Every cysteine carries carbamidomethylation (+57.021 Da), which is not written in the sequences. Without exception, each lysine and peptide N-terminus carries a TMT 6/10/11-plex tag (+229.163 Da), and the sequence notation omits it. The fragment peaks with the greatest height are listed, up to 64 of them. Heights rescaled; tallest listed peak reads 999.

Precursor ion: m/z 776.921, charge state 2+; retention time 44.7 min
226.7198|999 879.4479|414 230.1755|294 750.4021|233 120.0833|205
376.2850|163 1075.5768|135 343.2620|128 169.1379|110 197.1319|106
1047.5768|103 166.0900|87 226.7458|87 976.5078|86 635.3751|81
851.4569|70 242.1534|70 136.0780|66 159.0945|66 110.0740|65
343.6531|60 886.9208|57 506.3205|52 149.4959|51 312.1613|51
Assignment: IYEDEPVLQAF
Confidence: 0.99
Mods: only the fixed ones
Elemental formula: C70[13C]4H110N13[15N]O22
Theoretical neutral mass: 1551.8024 Da
Share of listed intensity explained: 50%
Cleavages seen: 7 of 10
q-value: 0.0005
Neutral mass: 1551.827 Da
Termini: one end was not made by the enzyme
Ions assigned:
mz,ion
120.0833,imm F
136.0780,imm Y
166.0900,y1
230.1755,cleaved tag
343.2620,b1
635.3751,b3
750.4021,b4
851.4569,a5
879.4479,b5
976.5078,b6
1047.5768,a7
1075.5768,b7

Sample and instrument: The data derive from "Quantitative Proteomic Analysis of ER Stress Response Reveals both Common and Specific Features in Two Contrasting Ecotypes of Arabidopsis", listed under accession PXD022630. The sample was obtained from Arabidopsis thaliana. The sample: material: whole seedlings. The protease used was trypsin. Measured on Q Exactive (HCD).